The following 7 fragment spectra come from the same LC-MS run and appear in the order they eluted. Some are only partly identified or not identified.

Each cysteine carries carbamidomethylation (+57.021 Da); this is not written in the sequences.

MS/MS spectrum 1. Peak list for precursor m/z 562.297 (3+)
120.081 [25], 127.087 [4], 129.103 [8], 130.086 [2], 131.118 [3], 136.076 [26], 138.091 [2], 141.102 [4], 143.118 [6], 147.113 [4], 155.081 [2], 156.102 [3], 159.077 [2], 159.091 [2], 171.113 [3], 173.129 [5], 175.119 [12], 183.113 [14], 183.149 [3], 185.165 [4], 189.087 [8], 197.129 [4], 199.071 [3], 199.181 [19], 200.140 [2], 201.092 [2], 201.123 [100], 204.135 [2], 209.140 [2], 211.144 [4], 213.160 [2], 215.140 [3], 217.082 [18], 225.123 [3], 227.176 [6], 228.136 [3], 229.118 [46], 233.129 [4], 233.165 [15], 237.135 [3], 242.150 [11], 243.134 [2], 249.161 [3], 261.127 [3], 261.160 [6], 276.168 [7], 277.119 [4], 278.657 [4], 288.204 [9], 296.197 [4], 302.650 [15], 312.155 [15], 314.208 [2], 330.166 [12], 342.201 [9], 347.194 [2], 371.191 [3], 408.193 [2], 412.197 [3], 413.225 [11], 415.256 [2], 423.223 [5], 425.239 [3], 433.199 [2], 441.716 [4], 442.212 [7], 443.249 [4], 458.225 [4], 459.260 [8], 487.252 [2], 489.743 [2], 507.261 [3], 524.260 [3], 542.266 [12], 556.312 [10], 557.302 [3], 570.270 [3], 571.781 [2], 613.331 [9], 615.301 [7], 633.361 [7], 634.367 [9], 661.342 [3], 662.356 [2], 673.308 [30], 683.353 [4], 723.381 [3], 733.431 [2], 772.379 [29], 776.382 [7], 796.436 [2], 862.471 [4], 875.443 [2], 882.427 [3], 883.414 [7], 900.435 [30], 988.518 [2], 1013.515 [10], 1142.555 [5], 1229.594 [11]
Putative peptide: DLIISEIQVMEHTR selected as M+1 (99%)
Chemical formula: C72H122N20O24S | Source protein: non-specific serine/threonine protein kinase (EmuJ_001181300, A0A068XU77)
Fragment assignments: y1 (175.12), y2 (276.17), y3 (413.23), y4 (542.27), y5 (673.31), y6 (772.38), y7 (900.44), y8 (1013.52), y8^2 (507.26), y9 (1142.56), y9^2 (571.78), y10 (1229.59), y10^2 (615.30), b2 (229.12), b3 (342.20), y4-H2O (524.26), y7-H2O (882.43), y7-NH3 (883.41), y7-H2O^2 (441.72), y7-NH3^2 (442.21), a2 (201.12), a3 (314.21), int(SE-CO) (189.09), int(SE-H2O) (199.07), int(LI-CO) (199.18), int(QV-CO) (200.14), int(EI-CO) (215.14), int(SE) (217.08), int(EI-H2O) (225.12), int(LI) (227.18), int(QV) (228.14), int(IQ) (242.15), int(EI) (243.13), int(ISE-H2O) (312.16), int(ISE) (330.17), int(EIQ) (371.19), int(IISE) (443.25), int(SEIQ) (458.23)

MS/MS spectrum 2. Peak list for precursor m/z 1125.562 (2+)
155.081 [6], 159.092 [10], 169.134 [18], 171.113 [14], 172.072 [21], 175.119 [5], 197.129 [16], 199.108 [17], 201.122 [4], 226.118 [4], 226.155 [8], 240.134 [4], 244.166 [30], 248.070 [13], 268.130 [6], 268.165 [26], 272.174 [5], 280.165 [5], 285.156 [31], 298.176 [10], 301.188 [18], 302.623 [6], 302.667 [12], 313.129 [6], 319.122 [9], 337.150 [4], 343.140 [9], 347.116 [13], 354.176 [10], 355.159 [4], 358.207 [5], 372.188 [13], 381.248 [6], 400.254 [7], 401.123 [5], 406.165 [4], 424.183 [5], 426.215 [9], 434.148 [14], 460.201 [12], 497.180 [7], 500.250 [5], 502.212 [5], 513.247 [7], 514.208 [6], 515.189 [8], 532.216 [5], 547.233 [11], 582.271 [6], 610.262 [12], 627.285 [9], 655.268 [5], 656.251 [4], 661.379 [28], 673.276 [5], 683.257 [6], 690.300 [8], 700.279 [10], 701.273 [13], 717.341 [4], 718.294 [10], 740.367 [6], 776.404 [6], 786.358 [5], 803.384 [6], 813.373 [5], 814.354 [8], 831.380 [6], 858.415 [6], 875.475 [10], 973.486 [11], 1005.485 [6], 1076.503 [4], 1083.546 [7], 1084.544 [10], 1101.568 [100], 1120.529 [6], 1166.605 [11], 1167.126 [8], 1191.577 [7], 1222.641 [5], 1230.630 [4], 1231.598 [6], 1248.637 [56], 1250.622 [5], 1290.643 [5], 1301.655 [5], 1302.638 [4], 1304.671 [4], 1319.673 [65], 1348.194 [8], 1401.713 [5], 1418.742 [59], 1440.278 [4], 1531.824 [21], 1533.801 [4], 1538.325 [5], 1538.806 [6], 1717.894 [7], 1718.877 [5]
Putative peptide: NGLSCWIVAFPEVDRFNPK selected as M+1 (99%)
Chemical formula: C103H153N27O28S | Source protein: 1 acyl sn glycerol 3 phosphate acyltransferase (EmuJ_000439000, A0A068Y4E7)
Fragment assignments: y2 (244.17), y3 (358.21), y5 (661.38), y6 (776.40), y7 (875.48), y9 (1101.57), y10 (1248.64), y11 (1319.67), y12 (1418.74), y13 (1531.82), y14 (1717.89), b2 (172.07), b3 (285.16), b4 (372.19), b5 (532.22), b6 (718.29), b7 (831.38), y2-H2O (226.16), y9-H2O (1083.55), y9-NH3 (1084.54), y10-H2O (1230.63), y10-NH3 (1231.60), y11-H2O (1301.66), y11-NH3 (1302.64), y12-NH3 (1401.71), b3-NH3 (268.13), b4-H2O (354.18), b4-NH3 (355.16), b5-H2O (514.21), b5-NH3 (515.19), b6-H2O (700.28), b6-NH3 (701.27), b7-H2O (813.37), b7-NH3 (814.35), a6 (690.30), a7 (803.38), int(GL) (171.11), int(LS) (201.12), int(SC) (248.07), int(CW-CO) (319.12), int(CW) (347.12), int(SCW) (434.15), int(CWI) (460.20), int(EVDR) (500.25), int(LSCW) (547.23), W immonium (159.09)

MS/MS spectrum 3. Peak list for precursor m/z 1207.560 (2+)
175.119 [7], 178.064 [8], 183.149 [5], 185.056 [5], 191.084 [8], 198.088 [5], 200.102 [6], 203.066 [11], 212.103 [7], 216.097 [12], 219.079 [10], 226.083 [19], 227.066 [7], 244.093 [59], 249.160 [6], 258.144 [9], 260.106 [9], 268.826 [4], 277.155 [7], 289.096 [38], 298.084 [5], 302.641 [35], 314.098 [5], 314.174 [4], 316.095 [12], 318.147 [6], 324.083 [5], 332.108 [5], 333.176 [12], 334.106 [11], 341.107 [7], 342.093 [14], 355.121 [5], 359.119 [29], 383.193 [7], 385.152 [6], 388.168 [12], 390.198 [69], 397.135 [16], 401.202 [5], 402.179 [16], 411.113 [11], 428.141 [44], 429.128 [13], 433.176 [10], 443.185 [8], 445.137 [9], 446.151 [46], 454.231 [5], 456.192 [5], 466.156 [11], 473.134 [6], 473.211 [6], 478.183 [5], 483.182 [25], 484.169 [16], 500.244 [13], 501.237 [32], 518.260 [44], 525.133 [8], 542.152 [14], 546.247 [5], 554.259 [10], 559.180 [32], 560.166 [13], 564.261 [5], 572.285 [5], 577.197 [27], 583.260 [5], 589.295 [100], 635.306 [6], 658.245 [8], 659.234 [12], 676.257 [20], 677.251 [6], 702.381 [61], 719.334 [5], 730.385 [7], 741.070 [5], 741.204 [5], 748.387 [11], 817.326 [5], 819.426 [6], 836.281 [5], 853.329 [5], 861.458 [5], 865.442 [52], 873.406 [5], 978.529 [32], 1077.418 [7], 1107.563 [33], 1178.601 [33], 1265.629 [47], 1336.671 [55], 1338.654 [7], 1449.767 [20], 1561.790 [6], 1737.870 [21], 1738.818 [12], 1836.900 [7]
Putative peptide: NEDSMVCQLASAELYLAQGGEK selected as M+1 (99%)
Chemical formula: C100H161N27O38S2 | Source protein: Coatomer subunit epsilon (EmuJ_000981700, A0A068YC43)
Fragment assignments: y3 (333.18), y4 (390.20), y5 (518.26), y6 (589.30), y7 (702.38), y8 (865.44), y9 (978.53), y10 (1107.56), y11 (1178.60), y12 (1265.63), y13 (1336.67), y14 (1449.77), y16 (1737.87), y17 (1836.90), b2 (244.09), b3 (359.12), b4 (446.15), b5 (577.20), b6 (676.26), b7 (836.28), b9 (1077.42), y2-H2O (258.14), y5-H2O (500.24), y5-NH3 (501.24), b2-H2O (226.08), b2-NH3 (227.07), b3-H2O (341.11), b3-NH3 (342.09), b4-H2O (428.14), b4-NH3 (429.13), b5-H2O (559.18), b5-NH3 (560.17), b6-H2O (658.25), b6-NH3 (659.23), a2 (216.10), int(DS-H2O) (185.06), int(SM-CO) (191.08), int(AQ) (200.10), int(DS) (203.07), int(SM) (219.08), int(LY-CO) (249.16), int(VC) (260.11), int(LY) (277.16), int(CQ) (289.10), int(EDS-H2O) (314.10), int(AEL) (314.17), int(DSM-H2O) (316.10), int(SMV) (318.15), int(EDS) (332.11), int(DSM) (334.11), int(SAEL) (401.20), int(CQL) (402.18), int(DSMV) (433.18)

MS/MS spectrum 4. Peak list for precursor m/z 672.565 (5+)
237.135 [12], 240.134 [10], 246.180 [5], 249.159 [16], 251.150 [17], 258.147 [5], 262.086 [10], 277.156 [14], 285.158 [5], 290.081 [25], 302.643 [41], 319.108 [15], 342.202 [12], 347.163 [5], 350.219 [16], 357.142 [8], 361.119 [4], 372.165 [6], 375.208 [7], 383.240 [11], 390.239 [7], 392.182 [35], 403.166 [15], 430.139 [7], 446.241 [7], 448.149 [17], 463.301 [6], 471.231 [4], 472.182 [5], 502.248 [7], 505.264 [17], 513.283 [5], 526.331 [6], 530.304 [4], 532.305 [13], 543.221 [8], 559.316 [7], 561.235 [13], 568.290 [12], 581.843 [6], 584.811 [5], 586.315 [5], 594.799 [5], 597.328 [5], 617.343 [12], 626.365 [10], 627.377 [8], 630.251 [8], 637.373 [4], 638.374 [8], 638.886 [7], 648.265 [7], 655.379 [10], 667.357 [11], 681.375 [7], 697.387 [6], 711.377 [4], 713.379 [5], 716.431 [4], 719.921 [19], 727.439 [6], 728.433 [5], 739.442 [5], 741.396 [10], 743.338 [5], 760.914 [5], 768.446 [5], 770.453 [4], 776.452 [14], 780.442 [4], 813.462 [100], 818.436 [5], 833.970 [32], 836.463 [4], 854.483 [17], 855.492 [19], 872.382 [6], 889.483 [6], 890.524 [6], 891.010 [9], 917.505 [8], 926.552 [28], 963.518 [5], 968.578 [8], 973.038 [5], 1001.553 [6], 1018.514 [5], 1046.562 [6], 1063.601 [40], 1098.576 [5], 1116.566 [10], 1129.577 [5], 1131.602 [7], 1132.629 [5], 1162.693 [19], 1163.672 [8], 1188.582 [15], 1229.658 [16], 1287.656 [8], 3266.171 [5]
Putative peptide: SACELSIEKLGVQYLDLYLVHLPVSFHVK selected as M+1 (99%)
Chemical formula: C156H245N37O43S | Source protein: Aldo keto reductase (EmuJ_000156200, A0A087W016)
Fragment assignments: y2 (246.18), y3 (383.24), y4 (530.30), y5 (617.34), y7 (813.46), y8 (926.55), y9 (1063.60), y9^2 (532.31), y10 (1162.69), y10^2 (581.84), y11^2 (638.37), y12^2 (719.92), y13^2 (776.45), y14^2 (833.97), y15^2 (890.52), b3 (319.11), b4 (448.15), b5 (561.24), b6 (648.27), b11 (1188.58), b11^2 (594.80), b12 (1287.66), b19^2 (1098.58), y4-NH3 (513.28), y9-NH3 (1046.56), y16-NH3^2 (963.52), b4-H2O (430.14), b5-H2O (543.22), b6-H2O (630.25), b7-H2O (743.34), b8-H2O (872.38), int(VH) (237.14), int(EK-H2O) (240.13), int(YL-CO) (249.16), int(HL) (251.15), int(EK) (258.15), int(CE-CO) (262.09), int(YL) (277.16), int(GVQ) (285.16), int(CE) (290.08), int(LDL) (342.20), int(LVH) (350.22), int(ACE) (361.12), int(SFH) (372.17), int(LYL) (390.24), int(YLD) (392.18), int(CEL) (403.17), int(LVHL) (463.30), int(YLDL) (505.26), int(PVSFH) (568.29), int(PVSFHV) (667.36)

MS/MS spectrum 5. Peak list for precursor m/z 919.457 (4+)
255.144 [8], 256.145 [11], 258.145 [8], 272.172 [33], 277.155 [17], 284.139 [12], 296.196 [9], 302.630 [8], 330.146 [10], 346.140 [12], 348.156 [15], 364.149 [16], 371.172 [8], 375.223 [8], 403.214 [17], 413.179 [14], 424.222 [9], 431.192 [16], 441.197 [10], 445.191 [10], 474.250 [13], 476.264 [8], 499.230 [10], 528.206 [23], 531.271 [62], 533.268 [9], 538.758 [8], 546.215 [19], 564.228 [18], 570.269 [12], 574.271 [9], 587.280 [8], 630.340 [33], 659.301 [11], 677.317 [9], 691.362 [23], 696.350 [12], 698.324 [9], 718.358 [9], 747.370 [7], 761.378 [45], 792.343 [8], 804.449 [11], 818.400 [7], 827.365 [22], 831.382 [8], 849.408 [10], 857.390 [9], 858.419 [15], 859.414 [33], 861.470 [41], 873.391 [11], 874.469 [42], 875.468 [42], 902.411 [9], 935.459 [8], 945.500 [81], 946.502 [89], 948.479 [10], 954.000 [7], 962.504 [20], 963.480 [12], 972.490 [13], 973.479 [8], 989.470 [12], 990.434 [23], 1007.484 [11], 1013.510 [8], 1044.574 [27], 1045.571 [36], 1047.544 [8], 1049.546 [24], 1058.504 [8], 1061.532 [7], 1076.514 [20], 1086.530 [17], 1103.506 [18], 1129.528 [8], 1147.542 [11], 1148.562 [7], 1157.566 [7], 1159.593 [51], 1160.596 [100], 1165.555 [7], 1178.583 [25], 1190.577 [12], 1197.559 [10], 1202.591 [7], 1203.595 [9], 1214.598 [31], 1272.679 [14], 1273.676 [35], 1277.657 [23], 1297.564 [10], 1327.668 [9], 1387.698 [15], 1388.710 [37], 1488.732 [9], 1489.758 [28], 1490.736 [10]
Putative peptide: ITVFQEMSASAIPW[Oxidation]SQAGAEYIVESTGINTTVEK selected as M+1 (70%); ITVFQEMSASAIP[Oxidation]WSQAGAEYIVESTGINTTVEK selected as M+1 (20%)
Too few site-determining ions to place the modification firmly.
Source protein: Glyceraldehyde-3-phosphate dehydrogenase (EmuJ_000254600, A0A087W2E9)
Fragment assignments for the first candidate: y3 (375.22), y4 (476.26), y6 (691.36), y7 (804.45), y8 (861.47), y9 (962.50), y10 (1049.55), y11 (1178.58), y12 (1277.66), b7 (849.41), b9 (1007.48), b11 (1165.56), y2-H2O (258.15), y9-NH3 (945.50), y11-H2O (1160.60), b3-H2O (296.20), b9-H2O (989.47), b10-H2O (1076.51), b11-H2O (1147.54), int(AEY-H2O) (346.14), int(AEY) (364.15), y9-NH3+i (946.50)

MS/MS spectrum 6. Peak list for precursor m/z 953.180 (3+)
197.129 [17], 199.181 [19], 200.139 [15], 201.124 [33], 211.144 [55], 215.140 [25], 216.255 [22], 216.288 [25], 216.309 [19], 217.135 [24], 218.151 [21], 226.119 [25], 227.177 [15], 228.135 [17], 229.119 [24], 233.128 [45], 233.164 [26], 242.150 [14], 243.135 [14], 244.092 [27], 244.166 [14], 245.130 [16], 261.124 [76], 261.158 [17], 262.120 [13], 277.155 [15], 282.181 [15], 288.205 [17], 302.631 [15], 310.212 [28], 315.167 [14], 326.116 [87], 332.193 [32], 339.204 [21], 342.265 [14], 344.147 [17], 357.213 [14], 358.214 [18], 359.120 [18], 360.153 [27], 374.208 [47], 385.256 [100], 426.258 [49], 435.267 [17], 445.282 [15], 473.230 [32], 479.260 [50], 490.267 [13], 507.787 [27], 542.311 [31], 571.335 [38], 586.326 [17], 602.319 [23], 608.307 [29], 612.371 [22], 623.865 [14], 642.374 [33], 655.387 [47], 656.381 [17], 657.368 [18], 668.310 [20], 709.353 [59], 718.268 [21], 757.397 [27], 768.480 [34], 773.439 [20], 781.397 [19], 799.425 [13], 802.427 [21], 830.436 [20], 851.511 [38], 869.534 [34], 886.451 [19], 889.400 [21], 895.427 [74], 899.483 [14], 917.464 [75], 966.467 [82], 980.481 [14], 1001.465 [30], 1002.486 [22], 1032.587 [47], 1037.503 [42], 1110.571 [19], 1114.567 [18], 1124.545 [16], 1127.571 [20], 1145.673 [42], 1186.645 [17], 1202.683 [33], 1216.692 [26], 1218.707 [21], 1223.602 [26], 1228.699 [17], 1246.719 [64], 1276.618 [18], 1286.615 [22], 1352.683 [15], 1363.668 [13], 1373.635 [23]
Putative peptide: RAGASVIITYLTPYLLDLDLKDVFC selected as M+1 (99%)
Chemical formula: C132H210N30O38S | Source protein: Delta-aminolevulinic acid dehydratase (EmuJ_000471300, A0A068XYG4)
Fragment assignments: y2 (326.12), y5 (668.31), y6 (781.40), y9 (1124.55), y12^2 (757.40), b6 (542.31), b7 (655.39), b8 (768.48), b9 (869.53), b9^2 (435.27), b10 (1032.59), b11 (1145.67), b12 (1246.72), b12^2 (623.87), b22^2 (1216.69), b9-H2O (851.51), b9-H2O^2 (426.26), b10-H2O^2 (507.79), b12-H2O (1228.70), int(GASV) (315.17), int(DLD) (344.15), int(DLK) (357.21), int(PYL) (374.21), int(KDVF) (490.27), int(PYLLD) (602.32)

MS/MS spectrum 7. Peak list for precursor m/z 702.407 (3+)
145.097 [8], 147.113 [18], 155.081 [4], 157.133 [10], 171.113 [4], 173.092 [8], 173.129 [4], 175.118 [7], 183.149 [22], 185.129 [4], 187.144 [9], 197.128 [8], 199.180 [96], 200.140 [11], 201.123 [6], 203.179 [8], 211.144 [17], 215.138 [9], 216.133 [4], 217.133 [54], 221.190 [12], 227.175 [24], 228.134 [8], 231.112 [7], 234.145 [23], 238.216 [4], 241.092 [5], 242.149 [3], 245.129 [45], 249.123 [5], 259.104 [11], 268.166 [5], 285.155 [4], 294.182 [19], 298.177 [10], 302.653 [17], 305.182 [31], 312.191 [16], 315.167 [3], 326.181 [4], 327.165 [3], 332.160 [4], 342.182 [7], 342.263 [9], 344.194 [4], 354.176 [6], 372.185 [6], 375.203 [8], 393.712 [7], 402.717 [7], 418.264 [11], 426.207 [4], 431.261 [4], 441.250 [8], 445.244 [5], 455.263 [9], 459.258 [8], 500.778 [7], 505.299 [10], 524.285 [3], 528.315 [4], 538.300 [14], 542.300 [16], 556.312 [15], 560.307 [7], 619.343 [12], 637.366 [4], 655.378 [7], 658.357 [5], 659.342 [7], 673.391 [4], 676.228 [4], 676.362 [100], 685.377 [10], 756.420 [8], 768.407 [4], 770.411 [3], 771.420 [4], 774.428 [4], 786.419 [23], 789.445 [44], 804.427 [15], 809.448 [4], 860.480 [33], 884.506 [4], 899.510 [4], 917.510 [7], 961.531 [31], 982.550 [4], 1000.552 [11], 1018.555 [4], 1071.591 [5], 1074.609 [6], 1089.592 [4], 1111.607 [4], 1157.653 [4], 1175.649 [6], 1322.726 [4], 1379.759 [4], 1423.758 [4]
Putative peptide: LIPFPLTFTLTALGNSIASK selected as M+1 (99%)
Chemical formula: C100H162N22O27 | Source protein: Mitochondrial import receptor subunit TOM40 homolog (EmuJ_001171800, A0A068XU37)
Fragment assignments: y1 (147.11), y2 (234.15), y3 (305.18), y4 (418.26), y5 (505.30), y6 (619.34), y7 (676.36), y8 (789.45), y9 (860.48), y10 (961.53), y11 (1074.61), y12 (1175.65), y13 (1322.73), y14 (1423.76), b2 (227.18), y2-H2O (216.13), y4-NH3^2 (201.12), y7-H2O (658.36), y7-NH3 (659.34), y12-H2O (1157.65), a2 (199.18), int(TA-CO) (145.10), int(TA-H2O) (155.08), int(AL-CO) (157.13), int(LG) (171.11), int(TA) (173.09), int(IP-CO) (183.15), int(AL) (185.13), int(LT-CO) (187.14), int(LT-H2O) (197.13), int(IP) (211.14), int(LT) (215.14), int(PF-CO) (217.13), int(TF-H2O) (231.11), int(GNS-H2O) (241.09), int(ALG) (242.15), int(PF) (245.13), int(TF) (249.12), int(GNS) (259.10), int(LGN) (285.16), int(PLT-H2O) (294.18), int(PLT) (312.19), int(NSI) (315.17), int(PFP) (342.18), int(LGNS) (372.19), int(IPFP) (455.26), int(FPLT) (459.26), int(PFPLT) (556.31), int(PLTFT) (560.31), int(PLTFTL) (673.39)

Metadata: The biological source of the sample is Echinococcus multilocularis. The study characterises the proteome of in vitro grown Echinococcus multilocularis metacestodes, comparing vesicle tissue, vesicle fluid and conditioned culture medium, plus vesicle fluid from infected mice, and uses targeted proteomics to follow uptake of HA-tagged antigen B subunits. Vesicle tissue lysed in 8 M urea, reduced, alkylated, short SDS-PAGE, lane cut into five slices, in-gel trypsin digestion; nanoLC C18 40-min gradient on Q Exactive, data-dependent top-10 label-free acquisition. Conditions of this sample: material: metacestode vesicle tissue; method: nanoLC C18, Q Exactive, data-dependent label-free. Digestion protease: trypsin. For these spectra the fragmentation method was HCD.